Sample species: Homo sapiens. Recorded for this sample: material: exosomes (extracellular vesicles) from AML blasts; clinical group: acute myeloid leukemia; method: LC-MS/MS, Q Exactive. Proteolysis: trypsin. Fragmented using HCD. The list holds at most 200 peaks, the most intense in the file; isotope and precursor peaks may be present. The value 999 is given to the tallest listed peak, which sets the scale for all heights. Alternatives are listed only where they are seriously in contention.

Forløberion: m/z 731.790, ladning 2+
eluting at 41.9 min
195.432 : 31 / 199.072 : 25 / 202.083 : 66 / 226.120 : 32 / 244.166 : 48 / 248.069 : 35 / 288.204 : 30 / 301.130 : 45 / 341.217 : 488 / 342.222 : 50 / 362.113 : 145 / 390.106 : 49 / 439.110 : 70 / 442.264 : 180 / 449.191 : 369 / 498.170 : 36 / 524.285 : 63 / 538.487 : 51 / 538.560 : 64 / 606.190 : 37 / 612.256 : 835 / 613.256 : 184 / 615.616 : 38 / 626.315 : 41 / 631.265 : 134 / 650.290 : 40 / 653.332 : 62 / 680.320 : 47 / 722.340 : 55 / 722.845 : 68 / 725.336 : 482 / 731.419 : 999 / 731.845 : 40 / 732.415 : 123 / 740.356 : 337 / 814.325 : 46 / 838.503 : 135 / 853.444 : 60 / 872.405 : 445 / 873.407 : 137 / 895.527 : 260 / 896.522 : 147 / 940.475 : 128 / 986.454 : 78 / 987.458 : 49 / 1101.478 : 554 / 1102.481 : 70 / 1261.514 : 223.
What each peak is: y5 (612.256), y9 (1101.478), y6 (725.336), y7 (872.405), y4 (449.191), y10 (1261.514), y5 iso1 (613.256), b3 (362.113), y7 iso1 (873.407), y10++ (631.265), y8 (986.454), y9 iso1 (1102.481), b2 (202.083), internal-C[+57.0215]N[+0.9840]N (390.106), y8 iso1 (987.458), internal-SC[+57.0215] (248.069)
Sequences that fit:
  NSC[+57.0215]N[+0.9840]NFIYGGC[+57.0215]R - 80%
  NSC[+57.0215]NN[+0.9840]FIYGGC[+57.0215]R - 10%
Positional isomers that this scan does not fully resolve.
Precursor neutral mass: 1461.565 Da